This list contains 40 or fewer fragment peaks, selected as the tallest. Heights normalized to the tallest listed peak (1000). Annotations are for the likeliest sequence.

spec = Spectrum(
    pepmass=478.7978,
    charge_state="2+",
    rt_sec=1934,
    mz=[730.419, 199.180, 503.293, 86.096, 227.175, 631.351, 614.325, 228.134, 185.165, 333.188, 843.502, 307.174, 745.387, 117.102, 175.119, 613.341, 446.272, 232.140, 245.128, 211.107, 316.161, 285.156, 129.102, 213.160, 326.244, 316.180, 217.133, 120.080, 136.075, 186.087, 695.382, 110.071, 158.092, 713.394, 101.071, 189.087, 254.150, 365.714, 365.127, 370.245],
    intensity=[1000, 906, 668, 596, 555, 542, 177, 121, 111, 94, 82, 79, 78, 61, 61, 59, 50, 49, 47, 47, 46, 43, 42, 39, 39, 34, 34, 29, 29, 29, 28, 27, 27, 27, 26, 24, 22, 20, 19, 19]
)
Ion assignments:
m/z 730.419: y7
m/z 199.180: a2
m/z 503.293: y5
m/z 86.096: imm L/I
m/z 227.175: b2
m/z 631.351: y6
m/z 614.325: y6-NH3
m/z 228.134: int(VQ)
m/z 185.165: int(IV-CO)
m/z 333.188: y3
m/z 843.502: y8
m/z 307.174: y6-H2O^2
m/z 175.119: y1
m/z 613.341: y6-H2O
m/z 446.272: y4
m/z 232.140: y2
m/z 316.161: y3-NH3
m/z 285.156: int(VQG)
m/z 213.160: int(IV)
m/z 326.244: b3
m/z 316.180: y6^2
m/z 186.087: int(QG)
m/z 158.092: y1-NH3
m/z 713.394: y7-NH3
m/z 101.071: imm Q
m/z 365.714: y7^2
Putative peptide: LIVQGITGR - confident, 99%
Mods: none
Calculated mass: 955.5815 Da
Precursor error: -0.4 ppm
Share of listed intensity explained: 92%
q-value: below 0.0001
From protein: Succinate--CoA ligase [ADP-forming] subunit alpha (sucD, A0A0H5B3L8)
Organism: Prevotella intermedia
Order not fixed by the main ion series: none

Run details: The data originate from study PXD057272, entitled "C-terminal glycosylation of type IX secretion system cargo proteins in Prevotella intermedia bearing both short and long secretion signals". Sample from Prevotella intermedia ATCC 25611 = DSM 20706. Cleavage enzyme: trypsin. Run on Orbitrap Fusion Lumos.